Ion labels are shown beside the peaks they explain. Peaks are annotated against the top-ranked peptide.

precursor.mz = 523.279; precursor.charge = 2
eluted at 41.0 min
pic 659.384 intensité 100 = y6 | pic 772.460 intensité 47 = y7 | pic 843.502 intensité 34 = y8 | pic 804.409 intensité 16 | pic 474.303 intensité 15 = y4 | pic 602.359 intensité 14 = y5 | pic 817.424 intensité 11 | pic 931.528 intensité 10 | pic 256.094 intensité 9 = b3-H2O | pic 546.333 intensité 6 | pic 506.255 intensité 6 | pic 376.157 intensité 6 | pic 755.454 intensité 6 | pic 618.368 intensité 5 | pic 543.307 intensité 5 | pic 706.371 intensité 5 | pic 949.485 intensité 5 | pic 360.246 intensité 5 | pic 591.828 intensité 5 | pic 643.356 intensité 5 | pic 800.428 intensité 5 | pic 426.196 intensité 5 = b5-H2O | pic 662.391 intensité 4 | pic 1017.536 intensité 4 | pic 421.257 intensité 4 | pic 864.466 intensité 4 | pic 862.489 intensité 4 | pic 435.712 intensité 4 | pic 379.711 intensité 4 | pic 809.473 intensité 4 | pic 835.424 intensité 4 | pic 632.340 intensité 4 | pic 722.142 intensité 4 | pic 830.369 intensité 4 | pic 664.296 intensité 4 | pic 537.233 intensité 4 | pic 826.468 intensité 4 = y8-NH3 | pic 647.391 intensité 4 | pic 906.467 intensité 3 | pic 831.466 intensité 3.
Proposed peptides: {"DSALGQLSVR": 0.99}
Modifications: none; Formula: C43H76N14O16; Backbone bonds with an ion: 5 of 9; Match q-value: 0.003

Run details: Protease for the digest: trypsin. Spectrometer: timsTOF Pro.